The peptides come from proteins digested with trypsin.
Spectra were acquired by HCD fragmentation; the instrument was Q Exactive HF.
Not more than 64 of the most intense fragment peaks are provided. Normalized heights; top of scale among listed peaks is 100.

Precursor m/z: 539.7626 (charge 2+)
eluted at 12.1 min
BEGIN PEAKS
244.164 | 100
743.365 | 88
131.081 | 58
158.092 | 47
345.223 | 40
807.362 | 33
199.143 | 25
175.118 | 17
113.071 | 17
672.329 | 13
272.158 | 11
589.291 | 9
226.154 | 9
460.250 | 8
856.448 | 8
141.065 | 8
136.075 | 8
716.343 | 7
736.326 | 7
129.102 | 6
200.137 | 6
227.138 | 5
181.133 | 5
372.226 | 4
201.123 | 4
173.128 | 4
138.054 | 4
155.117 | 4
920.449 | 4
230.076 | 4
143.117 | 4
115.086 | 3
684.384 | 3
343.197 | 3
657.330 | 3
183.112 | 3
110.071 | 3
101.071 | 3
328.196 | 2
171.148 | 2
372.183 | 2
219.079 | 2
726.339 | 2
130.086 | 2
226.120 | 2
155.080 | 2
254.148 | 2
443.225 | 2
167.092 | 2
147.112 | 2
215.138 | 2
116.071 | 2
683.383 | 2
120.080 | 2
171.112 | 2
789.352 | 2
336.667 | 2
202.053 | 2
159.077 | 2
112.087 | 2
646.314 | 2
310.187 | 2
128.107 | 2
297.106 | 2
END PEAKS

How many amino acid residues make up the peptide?
Length: 9 residues.

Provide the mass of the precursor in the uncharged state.
1077.511 Da, where the mass equals 2 times (m/z − 1.00728).

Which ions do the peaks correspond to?
y1 +R (175.12), y3 +GL (345.22), y4 +D (460.25), y5 +E (589.29), y6 +M[Oxidation] (736.33), y7 +A (807.36), y8 +I (920.45), b1 +[Carbamidomethyl]-T (159.08), b2 +I (272.16), b3 +A (343.20), y1-NH3 (158.09), y3-NH3 (328.20), y4-NH3 (443.23), y6-CH4SO (672.33), y7-CH4SO (743.37), y7-H2O (789.35), y8-CH4SO (856.45), b2-H2O (254.15), a1 (131.08), a2 (244.16), int GL-CO (143.12), int GL (171.11), int AM[Oxidation] (219.08), immonium R-NH3 (112.09)

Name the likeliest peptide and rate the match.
{"[Carbamidomethyl]-TIAM[Oxidation]EDGLR": "90%"}

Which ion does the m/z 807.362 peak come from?
The peak at m/z 807.362 comes from y7, that is, the last 7 residues (AMEDGLR), charge 1+.

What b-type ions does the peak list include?
b1, b2 and b3.